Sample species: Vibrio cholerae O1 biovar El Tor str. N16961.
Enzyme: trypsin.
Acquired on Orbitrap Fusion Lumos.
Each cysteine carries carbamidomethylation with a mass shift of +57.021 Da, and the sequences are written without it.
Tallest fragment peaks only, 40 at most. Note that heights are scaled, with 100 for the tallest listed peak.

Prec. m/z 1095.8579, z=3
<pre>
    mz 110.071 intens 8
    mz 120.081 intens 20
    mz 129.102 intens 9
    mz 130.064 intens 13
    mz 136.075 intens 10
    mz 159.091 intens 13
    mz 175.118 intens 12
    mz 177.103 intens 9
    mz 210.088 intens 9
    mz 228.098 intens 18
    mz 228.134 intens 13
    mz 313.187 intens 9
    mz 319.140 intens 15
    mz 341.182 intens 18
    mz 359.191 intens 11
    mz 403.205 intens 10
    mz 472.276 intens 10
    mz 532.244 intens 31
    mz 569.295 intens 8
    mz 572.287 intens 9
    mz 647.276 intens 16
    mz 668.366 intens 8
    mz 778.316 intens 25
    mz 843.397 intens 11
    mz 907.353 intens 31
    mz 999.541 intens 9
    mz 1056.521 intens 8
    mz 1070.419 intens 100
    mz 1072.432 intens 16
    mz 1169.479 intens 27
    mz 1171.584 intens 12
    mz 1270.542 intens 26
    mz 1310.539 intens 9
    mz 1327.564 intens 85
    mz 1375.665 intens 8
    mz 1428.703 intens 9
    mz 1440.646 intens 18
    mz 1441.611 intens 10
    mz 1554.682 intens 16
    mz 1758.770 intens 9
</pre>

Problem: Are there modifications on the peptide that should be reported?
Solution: No.

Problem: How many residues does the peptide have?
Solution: A total of 30 residues.

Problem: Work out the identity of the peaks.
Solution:
ion	m/z
y8	1070.419
y11	1327.564
y7	907.353
y4	532.244
y9	1169.479
y10	1270.542
y6	778.316
immonium F	120.081
b4-H2O	341.182
y12	1440.646
b3-H2O	228.098
y13	1554.682
y5	647.276
int(GFN)	319.140
immonium W	159.091
int(LN)	228.134
y1	175.118
b12	1171.584
b4	359.191
immonium Y	136.075
y3	403.205
b5	472.276
b14	1428.703
b10	999.541
y11-NH3	1310.539
y15	1758.770
b7-NH3	668.366
b6-NH3	569.295

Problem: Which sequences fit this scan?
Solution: GTSLLNVDKADGWAVGFNLGTVYEMDENNR, probability 99%

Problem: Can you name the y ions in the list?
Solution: y1, y3, y4, y5, y6, y7, y8, y9, y10, y11, y12, y13 and y15.

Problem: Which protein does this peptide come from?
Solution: Long-chain fatty acid transport protein (VC_1043, Q9KT62), residues 211 to 240.